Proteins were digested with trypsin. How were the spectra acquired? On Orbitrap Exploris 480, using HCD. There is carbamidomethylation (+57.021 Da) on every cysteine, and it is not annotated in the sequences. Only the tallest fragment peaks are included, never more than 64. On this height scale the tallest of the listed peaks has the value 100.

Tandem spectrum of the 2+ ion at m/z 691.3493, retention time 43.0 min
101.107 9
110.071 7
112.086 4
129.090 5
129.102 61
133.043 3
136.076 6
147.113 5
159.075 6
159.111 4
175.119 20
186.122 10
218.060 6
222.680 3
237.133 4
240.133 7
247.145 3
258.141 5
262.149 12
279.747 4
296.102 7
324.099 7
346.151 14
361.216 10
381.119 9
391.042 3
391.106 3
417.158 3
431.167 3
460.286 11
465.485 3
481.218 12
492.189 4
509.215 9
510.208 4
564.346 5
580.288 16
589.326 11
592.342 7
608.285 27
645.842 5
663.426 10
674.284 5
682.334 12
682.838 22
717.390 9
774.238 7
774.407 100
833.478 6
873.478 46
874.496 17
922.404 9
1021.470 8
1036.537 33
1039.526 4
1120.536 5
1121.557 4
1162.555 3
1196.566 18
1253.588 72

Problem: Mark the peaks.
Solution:
- a1, 101.107
- imm R-NH3, 112.086
- imm C(cam), 133.043
- imm Y, 136.076
- y1, 175.119
- b2, 186.122
- int(GC), 218.060
- y2, 262.149
- int(CY-CO), 296.102
- int(CY), 324.099
- b3, 346.151
- y3, 361.216
- int(GCY), 381.119
- y4, 460.286
- a4, 481.218
- b4-NH3, 492.189
- b4, 509.215
- a5, 580.288
- y5, 589.326
- b5, 608.285
- precursor-H2O^2, 682.334
- precursor-NH3^2, 682.838
- y6, 717.390
- y7, 774.407
- y8, 873.478
- b8, 922.404
- b9, 1021.470
- y9, 1036.537
- b10, 1120.536
- y10, 1196.566
- y11, 1253.588

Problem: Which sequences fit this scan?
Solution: KGCYVGQEVVSR
Chance of being right: 0.99

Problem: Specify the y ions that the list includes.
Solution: y1, y2, y3, y4, y5, y6, y7, y8, y9, y10 and y11.